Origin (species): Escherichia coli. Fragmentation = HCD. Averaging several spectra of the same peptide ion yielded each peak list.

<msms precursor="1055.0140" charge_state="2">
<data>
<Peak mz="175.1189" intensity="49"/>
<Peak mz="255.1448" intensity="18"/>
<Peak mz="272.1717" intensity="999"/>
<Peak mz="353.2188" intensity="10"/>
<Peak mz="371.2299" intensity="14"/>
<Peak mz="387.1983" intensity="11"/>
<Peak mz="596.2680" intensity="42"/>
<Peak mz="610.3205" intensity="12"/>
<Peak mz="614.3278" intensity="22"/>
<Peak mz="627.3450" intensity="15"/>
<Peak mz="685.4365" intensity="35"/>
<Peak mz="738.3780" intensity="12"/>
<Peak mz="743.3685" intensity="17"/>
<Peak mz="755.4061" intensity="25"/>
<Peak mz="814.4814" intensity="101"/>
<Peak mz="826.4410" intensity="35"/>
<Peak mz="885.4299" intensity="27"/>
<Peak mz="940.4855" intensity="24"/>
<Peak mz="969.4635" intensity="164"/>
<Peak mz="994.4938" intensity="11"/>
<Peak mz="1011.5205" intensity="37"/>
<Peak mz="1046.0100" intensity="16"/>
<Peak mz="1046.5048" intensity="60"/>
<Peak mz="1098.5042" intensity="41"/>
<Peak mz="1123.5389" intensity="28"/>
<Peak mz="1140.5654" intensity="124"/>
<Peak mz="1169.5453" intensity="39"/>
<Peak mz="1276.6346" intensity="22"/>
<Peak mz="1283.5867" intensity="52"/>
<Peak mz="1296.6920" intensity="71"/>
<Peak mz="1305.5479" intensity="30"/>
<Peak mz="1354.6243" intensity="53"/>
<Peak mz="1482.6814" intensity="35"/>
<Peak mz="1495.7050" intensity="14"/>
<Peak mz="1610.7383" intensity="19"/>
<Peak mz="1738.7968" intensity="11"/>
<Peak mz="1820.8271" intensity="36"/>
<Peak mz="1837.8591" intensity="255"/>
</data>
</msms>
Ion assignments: y1 at 175.1189, y2 at 272.1717, y3 at 387.1983, y5 at 614.3278, y6 at 743.3685, y8 at 969.4635, y9 at 1098.5042, y10 at 1169.5453, y11 at 1283.5867, y12 at 1354.6243, y13 at 1482.6814, y14 at 1610.7383, y15 at 1738.7968, b3 at 371.2299, b5 at 627.3450, b6 at 755.4061, b7 at 826.4410, b8 at 940.4855, b9 at 1011.5205, b10 at 1140.5654, b13 at 1495.7050, b16 at 1837.8591, y2-17 at 255.1448, b3-18 at 353.2188, b5-17 at 610.3205, b6-17 at 738.3780, b9-17 at 994.4938, b10-17 at 1123.5389, b16-17 at 1820.8271, prec-18(2+) at 1046.0100, prec-17(2+) at 1046.5048
Candidate sequences:
#1 KLEQQQANAEPEEQVDPR, probability 99%
Elemental formula: C87H141N27O34; Theoretical neutral mass: 2108.0134 Da; Backbone bonds with an ion: 13 of 17; From protein: Ion-translocating oxidoreductase complex subunit C (rsxC, P77611); Location: 602-619; Species: Escherichia coli; Residues the ladder does not order: K1-E3, P11-E12, Q14-V15